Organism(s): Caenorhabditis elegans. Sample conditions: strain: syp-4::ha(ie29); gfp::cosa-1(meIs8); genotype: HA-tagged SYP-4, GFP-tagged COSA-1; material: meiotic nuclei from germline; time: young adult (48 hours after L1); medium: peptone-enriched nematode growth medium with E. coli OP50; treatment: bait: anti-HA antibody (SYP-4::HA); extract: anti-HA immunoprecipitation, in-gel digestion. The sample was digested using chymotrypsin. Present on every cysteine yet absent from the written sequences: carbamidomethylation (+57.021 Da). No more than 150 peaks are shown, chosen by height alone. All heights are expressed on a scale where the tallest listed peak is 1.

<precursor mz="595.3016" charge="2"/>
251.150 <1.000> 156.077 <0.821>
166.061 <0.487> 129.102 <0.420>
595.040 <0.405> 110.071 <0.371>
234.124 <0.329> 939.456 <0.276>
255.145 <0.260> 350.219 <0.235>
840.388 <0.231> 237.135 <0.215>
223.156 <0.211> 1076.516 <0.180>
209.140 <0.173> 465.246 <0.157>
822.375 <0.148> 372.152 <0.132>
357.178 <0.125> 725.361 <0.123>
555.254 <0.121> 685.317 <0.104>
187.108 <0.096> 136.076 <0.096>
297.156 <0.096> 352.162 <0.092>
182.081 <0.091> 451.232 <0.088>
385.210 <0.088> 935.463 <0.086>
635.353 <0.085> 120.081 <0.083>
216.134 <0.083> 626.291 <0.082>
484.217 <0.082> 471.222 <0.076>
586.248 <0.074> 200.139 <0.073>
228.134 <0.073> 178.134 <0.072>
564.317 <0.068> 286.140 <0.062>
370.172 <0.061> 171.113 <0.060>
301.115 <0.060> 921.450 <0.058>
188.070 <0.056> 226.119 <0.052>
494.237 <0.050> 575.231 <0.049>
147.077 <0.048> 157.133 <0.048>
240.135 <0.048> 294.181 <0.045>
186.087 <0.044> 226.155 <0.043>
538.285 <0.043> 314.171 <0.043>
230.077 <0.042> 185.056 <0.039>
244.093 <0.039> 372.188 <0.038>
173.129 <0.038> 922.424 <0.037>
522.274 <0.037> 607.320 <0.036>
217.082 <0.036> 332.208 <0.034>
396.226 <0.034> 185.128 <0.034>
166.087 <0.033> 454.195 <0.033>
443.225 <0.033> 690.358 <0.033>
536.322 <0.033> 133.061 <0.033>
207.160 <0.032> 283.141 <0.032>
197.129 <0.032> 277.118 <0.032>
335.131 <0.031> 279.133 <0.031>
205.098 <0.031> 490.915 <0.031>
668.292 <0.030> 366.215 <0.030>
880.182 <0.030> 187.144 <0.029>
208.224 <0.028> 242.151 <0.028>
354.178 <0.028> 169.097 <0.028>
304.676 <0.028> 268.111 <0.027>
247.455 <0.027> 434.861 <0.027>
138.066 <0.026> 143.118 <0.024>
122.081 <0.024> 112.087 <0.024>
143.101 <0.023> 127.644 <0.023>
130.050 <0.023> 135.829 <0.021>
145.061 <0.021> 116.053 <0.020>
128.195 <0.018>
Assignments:
156.077 → y1
255.145 → y2
370.172 → y3
484.217 → y4
555.254 → y5
626.291 → y6
725.361 → y7
840.388 → y8
939.456 → y9
1076.516 → y10
251.150 → b2
350.219 → b3
465.246 → b4
564.317 → b5
635.353 → b6
935.463 → b9
138.066 → y1-H2O
237.135 → y2-H2O
352.162 → y3-H2O
354.178 → y7-H2O^2+
822.375 → y8-H2O
921.450 → y9-H2O
922.424 → y9-NH3
332.208 → b3-H2O
223.156 → a2
536.322 → a5
143.118 → int. VA-CO
171.113 → int. VA
186.087 → int. AN
230.077 → int. ND
242.151 → int. VAA
286.140 → int. DVA
301.115 → int. AND
314.171 → int. VDV
357.178 → int. DVAA
372.152 → int. AAND
385.210 → int. VDVA
451.232 → int. HVDV
110.071 → imm H
Assignment: IHVDVAANDVH 99%
Chemical formula: C51H80N16O17
Monoisotopic mass: 1188.5887 Da
Precursor error: -0.1 ppm
Bonds covered: 10 of 10
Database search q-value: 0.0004
Organism: Caenorhabditis elegans
Termini: one end was not made by the enzyme
Residues whose order the peaks leave open: none